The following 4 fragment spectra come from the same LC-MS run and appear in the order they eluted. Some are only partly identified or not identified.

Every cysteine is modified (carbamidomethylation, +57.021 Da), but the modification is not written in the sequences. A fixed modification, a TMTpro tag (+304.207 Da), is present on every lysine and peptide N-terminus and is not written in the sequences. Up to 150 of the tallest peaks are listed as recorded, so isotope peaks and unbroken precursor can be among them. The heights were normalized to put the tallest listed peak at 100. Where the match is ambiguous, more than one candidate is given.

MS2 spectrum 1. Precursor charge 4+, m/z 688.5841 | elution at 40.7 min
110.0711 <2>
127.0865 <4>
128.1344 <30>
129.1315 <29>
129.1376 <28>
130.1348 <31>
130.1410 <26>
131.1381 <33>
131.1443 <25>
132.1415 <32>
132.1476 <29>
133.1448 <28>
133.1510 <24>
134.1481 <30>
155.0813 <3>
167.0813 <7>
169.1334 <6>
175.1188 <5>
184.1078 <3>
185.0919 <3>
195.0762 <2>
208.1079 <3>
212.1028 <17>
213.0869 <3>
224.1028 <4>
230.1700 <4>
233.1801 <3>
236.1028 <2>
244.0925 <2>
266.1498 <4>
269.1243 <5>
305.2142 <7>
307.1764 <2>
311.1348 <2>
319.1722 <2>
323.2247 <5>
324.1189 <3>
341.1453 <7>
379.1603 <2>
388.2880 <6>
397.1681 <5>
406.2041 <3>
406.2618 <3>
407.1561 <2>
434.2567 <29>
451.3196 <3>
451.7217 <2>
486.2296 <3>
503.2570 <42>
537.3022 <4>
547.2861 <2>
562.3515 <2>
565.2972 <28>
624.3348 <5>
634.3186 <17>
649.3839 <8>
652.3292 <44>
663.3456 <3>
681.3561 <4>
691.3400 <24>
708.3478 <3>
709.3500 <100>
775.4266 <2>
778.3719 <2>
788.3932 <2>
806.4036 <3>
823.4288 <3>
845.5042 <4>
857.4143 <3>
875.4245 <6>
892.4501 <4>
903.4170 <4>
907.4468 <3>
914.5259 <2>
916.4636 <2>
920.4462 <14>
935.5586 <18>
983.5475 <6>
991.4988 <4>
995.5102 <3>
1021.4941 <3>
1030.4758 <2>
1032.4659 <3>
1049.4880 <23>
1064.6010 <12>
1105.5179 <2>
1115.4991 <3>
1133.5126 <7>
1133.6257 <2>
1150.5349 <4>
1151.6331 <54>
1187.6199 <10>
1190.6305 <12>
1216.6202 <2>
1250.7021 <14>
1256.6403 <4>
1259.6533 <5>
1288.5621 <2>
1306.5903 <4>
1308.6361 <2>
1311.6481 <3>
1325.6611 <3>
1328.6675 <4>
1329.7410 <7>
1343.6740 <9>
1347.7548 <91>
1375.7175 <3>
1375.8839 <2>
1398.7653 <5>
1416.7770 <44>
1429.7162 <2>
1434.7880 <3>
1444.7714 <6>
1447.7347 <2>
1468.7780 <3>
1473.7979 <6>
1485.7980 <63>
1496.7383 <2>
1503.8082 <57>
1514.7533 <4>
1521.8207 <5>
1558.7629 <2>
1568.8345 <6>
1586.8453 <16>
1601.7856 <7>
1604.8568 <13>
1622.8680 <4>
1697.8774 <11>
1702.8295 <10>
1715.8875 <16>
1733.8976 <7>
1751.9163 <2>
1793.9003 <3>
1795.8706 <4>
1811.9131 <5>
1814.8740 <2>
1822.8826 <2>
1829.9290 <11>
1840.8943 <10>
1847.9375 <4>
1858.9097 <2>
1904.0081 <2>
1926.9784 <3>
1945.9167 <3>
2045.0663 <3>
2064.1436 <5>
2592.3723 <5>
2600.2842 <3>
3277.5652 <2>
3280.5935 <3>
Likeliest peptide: EMSGPNETSS(ph)PVSEKPSGSR [0.95]
Modifications: phosphorylation on S10
Observed mass: 2750.307 Da
Identified fragments:
709.35: b(4)
1347.75: y(10)
1503.81: y(12)-H3PO4
1151.63: y(8)
1416.78: y(11)-H3PO4
652.33: b(3)
503.26: y(5)
131.14: tag reporter
132.14: tag reporter
130.13: tag reporter
128.13: tag reporter
134.15: tag reporter
132.15: tag reporter
434.26: b(1)
129.13: tag reporter
565.30: b(2)
129.14: tag reporter
133.14: tag reporter
130.14: tag reporter
131.14: tag reporter
691.34: b(4)-H2O
133.15: tag reporter
1049.49: b(7)
935.56: y(6)
634.32: b(3)-H2O
212.10: internal-PN
1250.70: y(9)
920.45: b(6)
1604.86: y(13)-H3PO4
1064.60: y(7)
1702.83: y(13)
649.38: internal-SEK
305.21: cleaved tag
1133.51: b(8)-NH3
167.08: internal-PS-H2O
1601.79: y(12)
1733.90: y(14)-H3PO4
341.15: internal-PNE
1329.74: y(10)-H2O
624.33: a(3)
269.12: internal-GPN
175.12: y(1)
903.42: b(6)-NH3
845.50: internal-PVSEK
1150.53: b(8)
127.09: internal-GP-CO
1847.94: y(15)-H3PO4
892.45: a(6)
681.36: a(4)
1514.75: y(11)
1306.59: b(10)-H3PO4
537.30: a(2)
1945.92: y(15)
406.20: y(4)
406.26: a(1)
1032.47: b(7)-NH3
486.23: y(5)-NH3
1021.49: a(7)
806.40: b(5)
184.11: internal-PN-CO
155.08: internal-GP
185.09: internal-PS
1496.74: y(11)-H2O
319.17: y(3)
1133.63: y(8)-H2O
562.35: internal-EK
244.09: internal-NE
788.39: b(5)-H2O
547.29: b(2)-H2O

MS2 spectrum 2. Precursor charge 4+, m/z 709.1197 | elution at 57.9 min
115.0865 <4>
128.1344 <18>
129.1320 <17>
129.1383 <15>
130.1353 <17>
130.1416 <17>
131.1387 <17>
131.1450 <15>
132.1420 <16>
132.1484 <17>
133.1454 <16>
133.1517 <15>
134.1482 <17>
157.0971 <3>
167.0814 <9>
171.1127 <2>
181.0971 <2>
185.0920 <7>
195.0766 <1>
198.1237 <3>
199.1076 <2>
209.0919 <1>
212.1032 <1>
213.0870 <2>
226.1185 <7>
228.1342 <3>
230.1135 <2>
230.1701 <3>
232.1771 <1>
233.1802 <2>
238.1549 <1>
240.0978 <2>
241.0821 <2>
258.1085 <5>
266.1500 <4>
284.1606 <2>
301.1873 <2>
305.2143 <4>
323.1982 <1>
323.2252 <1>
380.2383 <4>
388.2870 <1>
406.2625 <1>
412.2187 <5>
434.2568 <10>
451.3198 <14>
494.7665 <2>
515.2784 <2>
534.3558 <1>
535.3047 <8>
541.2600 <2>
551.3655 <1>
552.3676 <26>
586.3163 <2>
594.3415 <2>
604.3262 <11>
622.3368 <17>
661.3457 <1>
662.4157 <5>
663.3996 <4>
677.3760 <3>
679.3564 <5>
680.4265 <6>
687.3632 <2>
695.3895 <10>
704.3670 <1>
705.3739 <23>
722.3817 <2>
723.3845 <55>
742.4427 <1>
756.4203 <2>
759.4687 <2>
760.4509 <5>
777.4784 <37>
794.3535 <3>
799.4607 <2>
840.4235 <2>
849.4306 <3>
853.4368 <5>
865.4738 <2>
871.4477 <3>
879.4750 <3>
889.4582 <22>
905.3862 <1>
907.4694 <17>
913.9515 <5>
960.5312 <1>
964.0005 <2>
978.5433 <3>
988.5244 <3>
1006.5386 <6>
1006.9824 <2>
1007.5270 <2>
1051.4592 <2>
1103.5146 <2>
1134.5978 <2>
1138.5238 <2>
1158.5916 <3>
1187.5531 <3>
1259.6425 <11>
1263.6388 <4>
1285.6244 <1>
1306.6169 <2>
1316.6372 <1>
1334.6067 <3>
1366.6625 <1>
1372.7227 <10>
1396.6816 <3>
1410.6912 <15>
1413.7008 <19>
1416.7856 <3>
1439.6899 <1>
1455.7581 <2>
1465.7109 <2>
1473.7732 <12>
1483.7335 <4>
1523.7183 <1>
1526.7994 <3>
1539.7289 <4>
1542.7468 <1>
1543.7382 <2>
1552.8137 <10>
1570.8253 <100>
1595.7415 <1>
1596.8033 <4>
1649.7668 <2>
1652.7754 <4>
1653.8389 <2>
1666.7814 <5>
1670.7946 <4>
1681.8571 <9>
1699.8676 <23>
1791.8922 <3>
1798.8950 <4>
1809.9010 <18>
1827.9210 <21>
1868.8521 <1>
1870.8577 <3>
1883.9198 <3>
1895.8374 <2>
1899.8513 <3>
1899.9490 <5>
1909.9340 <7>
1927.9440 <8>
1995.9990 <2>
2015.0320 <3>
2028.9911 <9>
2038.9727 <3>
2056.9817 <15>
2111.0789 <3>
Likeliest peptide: ETSTPSVQEPTLTETEPQTK and a sodium ion in place of a proton (+21.982 Da), position not fixed by the fragments [0.90]
Observed mass: 2832.450 Da
Identified fragments:
1570.83: y(11)
723.38: b(4)
777.48: y(4)
552.37: y(2)
705.37: b(4)-H2O
1699.87: y(12)
889.46: b(6)-H2O
1827.92: y(13)
128.13: tag reporter
131.14: tag reporter
132.15: tag reporter
130.14: tag reporter
907.47: b(6)
134.15: tag reporter
129.13: tag reporter
130.14: tag reporter
622.34: b(3)
132.14: tag reporter
133.15: tag reporter
2056.98: b(16)
129.14: tag reporter
131.15: tag reporter
133.15: tag reporter
451.32: y(1)
1473.77: y(10)
1259.64: y(8)
604.33: b(3)-H2O
434.26: b(1)
695.39: a(4)
1372.72: y(9)
1552.81: y(11)-H2O
2028.99: a(16)
167.08: internal-PS-H2O
1681.86: y(12)-H2O
1927.94: b(15)
535.30: b(2)
185.09: internal-PS
226.12: internal-PQ
1909.93: b(15)-H2O
1006.54: b(7)
680.43: y(3)
258.11: internal-QE
760.45: y(4)-NH3
412.22: internal-PSVQ
662.42: y(3)-H2O
1899.95: a(15)
663.40: y(3)-NH3
266.15: internal-PSV-H2O
1263.64: b(9)
380.24: y(4)-H2O²⁺
305.21: cleaved tag
2038.97: b(16)-H2O
157.10: internal-PS-CO
988.52: b(7)-H2O
2111.08: y(16)
1158.59: y(7)
228.13: internal-VQ
978.54: a(7)
198.12: internal-PQ-CO
879.48: a(6)
230.11: internal-QT
240.10: internal-QE-H2O
541.26: internal-PSVQE
1455.76: y(10)-H2O
199.11: internal-TP
1134.60: b(8)
284.16: internal-PSV
181.10: internal-TP-H2O
964.00: y(14)²⁺
594.34: a(3)
171.11: internal-TP-CO
759.47: y(4)-H2O
212.10: internal-QT-H2O
406.26: a(1)
534.36: y(2)-H2O

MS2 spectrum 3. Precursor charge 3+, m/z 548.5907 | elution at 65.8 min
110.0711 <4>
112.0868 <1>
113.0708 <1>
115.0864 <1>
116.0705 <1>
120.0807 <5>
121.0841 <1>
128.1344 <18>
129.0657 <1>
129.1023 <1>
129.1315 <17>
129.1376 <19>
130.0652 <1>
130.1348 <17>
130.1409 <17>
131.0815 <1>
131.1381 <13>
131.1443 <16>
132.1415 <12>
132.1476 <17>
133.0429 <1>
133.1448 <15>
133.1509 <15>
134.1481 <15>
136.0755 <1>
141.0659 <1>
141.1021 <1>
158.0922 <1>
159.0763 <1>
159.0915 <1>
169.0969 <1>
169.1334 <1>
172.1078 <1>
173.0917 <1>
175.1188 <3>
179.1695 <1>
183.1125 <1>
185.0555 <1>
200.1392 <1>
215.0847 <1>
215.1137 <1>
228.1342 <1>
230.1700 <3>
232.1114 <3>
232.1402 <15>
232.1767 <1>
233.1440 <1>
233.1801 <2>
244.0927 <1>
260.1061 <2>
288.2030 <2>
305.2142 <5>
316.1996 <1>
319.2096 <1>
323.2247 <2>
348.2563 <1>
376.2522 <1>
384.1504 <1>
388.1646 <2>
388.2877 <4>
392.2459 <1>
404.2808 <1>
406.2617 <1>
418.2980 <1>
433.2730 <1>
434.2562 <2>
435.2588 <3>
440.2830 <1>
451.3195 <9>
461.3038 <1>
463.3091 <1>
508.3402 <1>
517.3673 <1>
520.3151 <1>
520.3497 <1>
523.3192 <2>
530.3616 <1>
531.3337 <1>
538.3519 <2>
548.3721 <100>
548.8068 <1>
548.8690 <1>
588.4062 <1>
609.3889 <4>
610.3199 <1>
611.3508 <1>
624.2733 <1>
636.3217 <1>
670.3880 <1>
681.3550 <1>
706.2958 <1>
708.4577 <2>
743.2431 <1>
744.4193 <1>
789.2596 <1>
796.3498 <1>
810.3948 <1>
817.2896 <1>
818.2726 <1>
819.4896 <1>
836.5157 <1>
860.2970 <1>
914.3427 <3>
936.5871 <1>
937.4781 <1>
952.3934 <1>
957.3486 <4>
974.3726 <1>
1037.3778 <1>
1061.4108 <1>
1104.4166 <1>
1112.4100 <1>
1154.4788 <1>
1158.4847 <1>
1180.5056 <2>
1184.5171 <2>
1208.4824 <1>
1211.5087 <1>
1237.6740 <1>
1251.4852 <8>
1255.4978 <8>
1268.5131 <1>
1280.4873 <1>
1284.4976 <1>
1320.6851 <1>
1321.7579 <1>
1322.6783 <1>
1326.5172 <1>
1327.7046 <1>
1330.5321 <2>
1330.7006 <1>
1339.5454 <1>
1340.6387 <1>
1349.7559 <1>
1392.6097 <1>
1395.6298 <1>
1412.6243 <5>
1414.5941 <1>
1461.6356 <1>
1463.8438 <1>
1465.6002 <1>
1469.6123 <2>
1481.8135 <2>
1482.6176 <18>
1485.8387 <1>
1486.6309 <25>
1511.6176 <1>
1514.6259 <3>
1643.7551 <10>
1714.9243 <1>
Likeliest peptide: AFFPACYGGDGR plus a sodium ion in place of a proton (+21.982 Da), site not determined [0.35]
Observed mass: 1642.750 Da
Identified fragments:
129.14: tag reporter
128.13: tag reporter
130.13: tag reporter
129.13: tag reporter
130.14: tag reporter
132.15: tag reporter
131.14: tag reporter
232.14: y(2)
133.14: tag reporter
134.15: tag reporter
133.15: tag reporter
131.14: tag reporter
132.14: tag reporter
1643.76: prec
1251.49: y(11)-NH3
120.08: F immonium
305.21: cleaved tag
1412.62: b(10)
957.35: y(9)-NH3
175.12: y(1)
523.32: b(2)
158.09: y(1)-NH3
133.04: C(cam) immonium
376.25: b(1)
215.11: y(2)-NH3
670.39: b(3)
112.09: R-NH3 immonium
136.08: Y immonium
1104.42: y(10)-NH3
348.26: a(1)
974.37: y(9)
860.30: y(8)-NH3
233.14: y(2) M+1
1268.51: y(11)
789.26: y(7)-NH3
121.08: F immonium M+1

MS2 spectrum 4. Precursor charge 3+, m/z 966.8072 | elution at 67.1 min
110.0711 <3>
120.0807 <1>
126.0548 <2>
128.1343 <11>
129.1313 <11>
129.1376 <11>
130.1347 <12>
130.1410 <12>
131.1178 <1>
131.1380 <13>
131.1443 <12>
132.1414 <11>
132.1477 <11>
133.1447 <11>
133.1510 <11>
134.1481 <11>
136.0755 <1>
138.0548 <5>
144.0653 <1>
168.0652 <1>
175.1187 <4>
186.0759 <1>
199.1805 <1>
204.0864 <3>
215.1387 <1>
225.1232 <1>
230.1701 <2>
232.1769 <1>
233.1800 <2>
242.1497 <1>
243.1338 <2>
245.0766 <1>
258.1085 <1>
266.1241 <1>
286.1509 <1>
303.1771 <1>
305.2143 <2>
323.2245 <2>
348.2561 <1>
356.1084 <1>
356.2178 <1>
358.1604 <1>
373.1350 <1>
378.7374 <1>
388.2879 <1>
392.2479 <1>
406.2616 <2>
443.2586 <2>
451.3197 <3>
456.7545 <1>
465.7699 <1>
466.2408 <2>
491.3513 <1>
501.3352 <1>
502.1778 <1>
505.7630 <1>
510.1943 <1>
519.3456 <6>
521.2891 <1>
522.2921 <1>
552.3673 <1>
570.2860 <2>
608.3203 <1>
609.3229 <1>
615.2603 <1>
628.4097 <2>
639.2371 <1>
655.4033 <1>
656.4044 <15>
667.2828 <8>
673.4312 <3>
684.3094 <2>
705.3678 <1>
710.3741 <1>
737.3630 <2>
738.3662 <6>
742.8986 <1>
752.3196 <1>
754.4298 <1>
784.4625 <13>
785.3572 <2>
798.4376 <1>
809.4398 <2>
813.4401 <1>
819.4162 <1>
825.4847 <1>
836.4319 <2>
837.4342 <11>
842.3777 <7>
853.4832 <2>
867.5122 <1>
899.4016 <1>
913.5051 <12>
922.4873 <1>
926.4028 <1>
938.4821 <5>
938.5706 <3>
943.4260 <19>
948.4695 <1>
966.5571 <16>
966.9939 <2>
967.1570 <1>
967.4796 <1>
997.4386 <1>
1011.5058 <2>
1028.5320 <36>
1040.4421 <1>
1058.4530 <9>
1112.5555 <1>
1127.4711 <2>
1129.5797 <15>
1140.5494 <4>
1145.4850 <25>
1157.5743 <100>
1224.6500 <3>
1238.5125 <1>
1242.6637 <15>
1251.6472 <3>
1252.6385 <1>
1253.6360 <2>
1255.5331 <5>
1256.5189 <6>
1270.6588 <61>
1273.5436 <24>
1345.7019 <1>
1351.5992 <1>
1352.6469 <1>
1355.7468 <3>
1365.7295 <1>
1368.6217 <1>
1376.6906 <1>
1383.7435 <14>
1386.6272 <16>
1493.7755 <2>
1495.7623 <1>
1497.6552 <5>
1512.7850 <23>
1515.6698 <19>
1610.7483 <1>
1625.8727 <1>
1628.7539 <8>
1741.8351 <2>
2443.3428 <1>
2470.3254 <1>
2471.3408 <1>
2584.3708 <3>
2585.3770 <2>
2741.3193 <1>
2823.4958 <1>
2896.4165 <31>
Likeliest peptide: TIHQEDELIEIQSDTGTW(diox)YQR [0.90]
Modifications: dioxidation on W18
Observed mass: 2897.400 Da
Identified fragments:
1157.57: b(7)
1270.66: b(8)
1028.53: b(6)
1145.49: y(9)
1273.54: y(10)
1512.79: b(10)
943.43: y(7)
1515.67: y(12)
1386.63: y(11)
1129.58: a(7)
656.40: b(3)
1242.66: a(8)
1383.74: b(9)
784.46: b(4)
131.14: tag reporter
130.13: tag reporter
913.51: b(5)
131.14: tag reporter
130.14: tag reporter
133.14: tag reporter
129.13: tag reporter
129.14: tag reporter
134.15: tag reporter
132.14: tag reporter
132.15: tag reporter
128.13: tag reporter
133.15: tag reporter
1058.45: y(8)
667.28: y(4)-NH3
1628.75: y(13)
842.38: y(6)
519.35: b(2)
1256.52: y(10)-NH3
1255.53: y(10)-H2O
1497.66: y(12)-H2O
175.12: y(1)
1140.55: b(7)-NH3
110.07: H immonium
1355.75: a(9)
305.21: cleaved tag
406.26: b(1)
628.41: a(3)
1253.64: b(8)-NH3
1127.47: y(9)-H2O
785.36: y(5)
466.24: y(3)
570.29: b(7)-H2O²⁺
1741.84: y(14)
1011.51: b(6)-NH3
243.13: internal-EL
684.31: y(4)
1365.73: b(9)-H2O
1495.76: b(10)-NH3
215.14: internal-EL-CO
502.18: internal-QEDE
1368.62: y(11)-H2O
303.18: y(2)
136.08: Y immonium
258.11: internal-QE
510.19: internal-W(diox)YQ
245.08: internal-ED
373.14: internal-QED
491.35: a(2)
1040.44: y(8)-H2O
813.44: b(11)²⁺
926.40: y(7)-NH3
505.76: b(6)-H2O²⁺
501.34: b(2)-H2O
242.15: internal-IQ
356.22: internal-ELI
286.15: y(2)-NH3
266.12: internal-HQ
358.16: internal-DEL
225.12: internal-EL-H2O
1625.87: b(11)
1610.75: y(13)-H2O

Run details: The sample was taken from Rattus norvegicus. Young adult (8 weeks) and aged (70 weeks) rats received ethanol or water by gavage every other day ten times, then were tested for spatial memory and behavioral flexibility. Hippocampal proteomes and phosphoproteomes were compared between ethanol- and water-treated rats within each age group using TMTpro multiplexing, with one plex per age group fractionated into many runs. Sample conditions: material: hippocampus; time: aged (70 weeks old at start); tmt mix: ethanol gavage and water gavage rats; fraction: 11. Peptides were produced with trypsin as the protease. Measurements were performed with Q Exactive HF as the instrument.